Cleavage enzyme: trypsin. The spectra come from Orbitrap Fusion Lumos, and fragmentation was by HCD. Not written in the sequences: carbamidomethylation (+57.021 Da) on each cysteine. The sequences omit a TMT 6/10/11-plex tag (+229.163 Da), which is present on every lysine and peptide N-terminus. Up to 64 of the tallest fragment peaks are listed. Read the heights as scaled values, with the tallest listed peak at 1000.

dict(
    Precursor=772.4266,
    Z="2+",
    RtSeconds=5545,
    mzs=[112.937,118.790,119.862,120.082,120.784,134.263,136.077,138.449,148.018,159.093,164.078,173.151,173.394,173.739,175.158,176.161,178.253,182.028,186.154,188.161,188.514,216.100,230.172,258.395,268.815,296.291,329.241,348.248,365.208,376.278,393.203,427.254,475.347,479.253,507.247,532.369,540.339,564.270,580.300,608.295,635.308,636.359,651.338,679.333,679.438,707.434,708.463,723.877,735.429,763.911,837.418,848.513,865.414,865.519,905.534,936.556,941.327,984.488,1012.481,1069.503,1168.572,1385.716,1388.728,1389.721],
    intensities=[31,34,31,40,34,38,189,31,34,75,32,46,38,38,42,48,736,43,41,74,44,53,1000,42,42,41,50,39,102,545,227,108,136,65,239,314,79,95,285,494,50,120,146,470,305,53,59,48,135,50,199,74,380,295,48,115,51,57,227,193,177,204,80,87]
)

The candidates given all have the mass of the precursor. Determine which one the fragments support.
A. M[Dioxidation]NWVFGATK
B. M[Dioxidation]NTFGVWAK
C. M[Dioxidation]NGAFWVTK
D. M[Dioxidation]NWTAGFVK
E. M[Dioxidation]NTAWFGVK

Candidate E: M[Dioxidation]NTAWFGVK. Matched b and y fragment ions: 4 for A, 6 for B, 6 for C, 8 for D and 14 for E.

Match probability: 0.90
Explained peaks:
y1: 376.278
y2: 475.347
y3: 532.369
y4: 679.438
y5: 865.519
y6: 936.556
b1: 393.203
b2: 507.247
b3: 608.295
b4: 679.333
b5: 865.414
b6: 1012.481
b7: 1069.503
b8: 1168.572
a1: 365.208
a2: 479.253
a3: 580.300
a4: 651.338
a5: 837.418
a6: 984.488
precursor-NH3++: 763.911
int(NT): 216.100
F immonium: 120.082
W immonium: 159.093
cleaved tag: 230.172